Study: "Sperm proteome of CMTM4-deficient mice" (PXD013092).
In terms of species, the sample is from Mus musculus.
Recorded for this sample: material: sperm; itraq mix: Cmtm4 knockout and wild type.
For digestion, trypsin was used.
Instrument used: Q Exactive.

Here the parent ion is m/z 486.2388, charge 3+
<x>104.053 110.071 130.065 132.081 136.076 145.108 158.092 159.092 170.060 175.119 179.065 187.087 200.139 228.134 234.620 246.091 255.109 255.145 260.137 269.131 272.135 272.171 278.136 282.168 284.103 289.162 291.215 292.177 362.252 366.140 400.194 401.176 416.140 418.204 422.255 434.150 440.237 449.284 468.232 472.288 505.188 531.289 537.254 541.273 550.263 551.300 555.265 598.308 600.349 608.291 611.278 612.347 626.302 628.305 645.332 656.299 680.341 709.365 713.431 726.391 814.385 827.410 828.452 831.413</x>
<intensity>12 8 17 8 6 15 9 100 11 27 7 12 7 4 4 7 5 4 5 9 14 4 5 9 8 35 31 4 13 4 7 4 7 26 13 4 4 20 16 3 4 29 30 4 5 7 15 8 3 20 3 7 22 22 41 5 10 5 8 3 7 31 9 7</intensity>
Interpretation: [iTRAQ4plex]-HGESAWNLENR
Probability correct: 99%
Mods: an iTRAQ 4-plex tag on the N-terminus; Chemical formula: C59[13C]3H93N20[15N]O20; Precursor mass error: -2.1 ppm; Matched intensity: 62%; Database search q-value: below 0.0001; From protein: Phosphoglycerate mutase 1 (Pgam1, Q9DBJ1); Organism: Mus musculus
Peak labels:
  110.071 H immonium
  145.108 whole tag
  158.092 y1-NH3
  159.092 W immonium
  175.119 y1
  200.139 int. NL-CO
  228.134 int. NL
  234.620 b3++
  269.131 b4-H2O++
  272.135 y2-NH3
  278.136 b4++
  282.168 b1
  289.162 y2
  400.194 y3-H2O
  401.176 y3-NH3
  418.204 y3
  440.237 a3
  468.232 b3
  531.289 y4
  537.254 b4-H2O
  555.265 b4
  598.308 a5
  608.291 b5-H2O
  626.302 b5
  628.305 y5-NH3
  645.332 y5
  814.385 y6-NH3
  831.413 y6